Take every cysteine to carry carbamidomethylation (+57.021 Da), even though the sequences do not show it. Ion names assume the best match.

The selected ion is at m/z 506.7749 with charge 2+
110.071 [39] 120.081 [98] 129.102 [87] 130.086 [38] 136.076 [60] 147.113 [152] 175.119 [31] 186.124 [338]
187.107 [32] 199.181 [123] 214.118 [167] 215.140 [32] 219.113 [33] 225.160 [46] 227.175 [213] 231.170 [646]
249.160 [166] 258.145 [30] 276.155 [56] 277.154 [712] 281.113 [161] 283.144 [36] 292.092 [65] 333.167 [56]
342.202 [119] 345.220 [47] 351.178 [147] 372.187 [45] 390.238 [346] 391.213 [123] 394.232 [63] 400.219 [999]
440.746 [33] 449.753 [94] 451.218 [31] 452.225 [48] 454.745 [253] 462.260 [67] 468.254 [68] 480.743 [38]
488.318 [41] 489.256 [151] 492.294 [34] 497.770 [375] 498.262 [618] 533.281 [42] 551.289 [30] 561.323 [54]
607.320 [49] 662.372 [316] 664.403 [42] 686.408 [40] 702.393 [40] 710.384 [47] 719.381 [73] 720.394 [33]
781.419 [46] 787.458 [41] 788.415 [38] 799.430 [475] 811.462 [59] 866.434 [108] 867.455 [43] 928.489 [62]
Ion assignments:
147.113,y_1
276.155,y_2
462.260,y_4
561.323,y_5
662.372,y_6
799.430,y_7
400.219,y_7²⁺
449.753,y_8²⁺
214.118,b_2
351.178,b_3
452.225,b_4
551.289,b_5
866.434,b_8
129.102,y_1-H2O
130.086,y_1-NH3
258.145,y_2-H2O
781.419,y_7-H2O
391.213,y_7-H2O²⁺
440.746,y_8-H2O²⁺
333.167,b_3-H2O
533.281,b_5-H2O
719.381,b_7-H2O
186.124,a_2
497.770,prec-H2O²⁺
498.262,prec-NH3²⁺
187.107,int(VS)
110.071,imm. H
Plausible peptides:
  NVHTVSVEK [99%]
Mods: none
Monoisotopic mass: 1011.5349 Da
Share of listed intensity explained: 53%
Bonds covered: 7 of 8

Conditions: Sample details: run type: standard. Acquired with HCD fragmentation. Sample: chemically synthesised peptides.